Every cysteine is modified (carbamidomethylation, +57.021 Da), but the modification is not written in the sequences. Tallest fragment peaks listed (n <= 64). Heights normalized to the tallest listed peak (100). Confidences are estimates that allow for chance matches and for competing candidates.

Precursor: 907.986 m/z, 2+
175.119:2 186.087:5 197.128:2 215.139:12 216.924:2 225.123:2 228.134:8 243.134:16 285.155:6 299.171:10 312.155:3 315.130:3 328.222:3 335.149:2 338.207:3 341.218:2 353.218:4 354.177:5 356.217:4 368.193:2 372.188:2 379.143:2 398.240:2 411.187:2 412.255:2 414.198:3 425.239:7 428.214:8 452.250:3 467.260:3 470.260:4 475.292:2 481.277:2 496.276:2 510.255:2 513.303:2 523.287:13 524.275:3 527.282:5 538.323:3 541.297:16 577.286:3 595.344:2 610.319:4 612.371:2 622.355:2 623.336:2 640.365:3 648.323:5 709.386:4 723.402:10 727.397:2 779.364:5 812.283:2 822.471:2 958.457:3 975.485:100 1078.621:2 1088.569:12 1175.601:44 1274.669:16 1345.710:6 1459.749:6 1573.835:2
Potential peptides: {"EIINAVSIPVMAK[+114.0429]CR": 0.99}
Elemental formula: C77H135N23O23S2; Cleavages seen: 12 of 14; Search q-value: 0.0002; From protein: pyridoxal 5'-phosphate synthase (glutamine hydrolyzing) (A0A0F7SIU1); Precursor neutral mass: 1813.957 Da; Stretches of unproven order: E1-I2, P9-V10
Annotation:
mz,ion
975.485,y7+
1175.601,y9+
541.297,b5+
1274.669,y10+
243.134,b2+
523.287,b5-H2O+
1088.569,y8+
215.139,a2+
299.171,INA internal
228.134,IN internal
1345.710,y11+
1459.749,y12+
285.155,NAV internal
186.087,NA internal
779.364,y5+
648.323,y4+
709.386,b7-H2O+
356.217,b3+
470.260,b4+
328.222,a3+
338.207,b3-H2O+
640.365,b6+
524.275,b5-NH3+
452.250,b4-H2O+
958.457,y7-NH3+
577.286,y3+
398.240,INAV internal
335.149,y2+
197.128,PV internal
175.119,y1+
412.255,IINA internal
623.336,b6-NH3+
513.303,a5+
225.123,b2-H2O+
612.371,a6+
822.471,b8-H2O+
372.188,NAVS internal
727.397,b7+
622.355,b6-H2O+
341.218,IIN internal

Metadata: In terms of species, the sample is from Phaffia rhodozyma. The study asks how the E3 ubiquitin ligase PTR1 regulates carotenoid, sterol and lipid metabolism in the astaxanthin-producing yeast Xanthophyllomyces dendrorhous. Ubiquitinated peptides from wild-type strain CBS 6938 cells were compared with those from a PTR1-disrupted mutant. Experimental condition: strain: CBS 6938; genotype: wild type; material: cells; time: 12 h culture; extract: K-ε-GG ubiquitin remnant peptide enrichment. Enzymatic digestion was performed using trypsin. Measured on Q Exactive HF-X (HCD).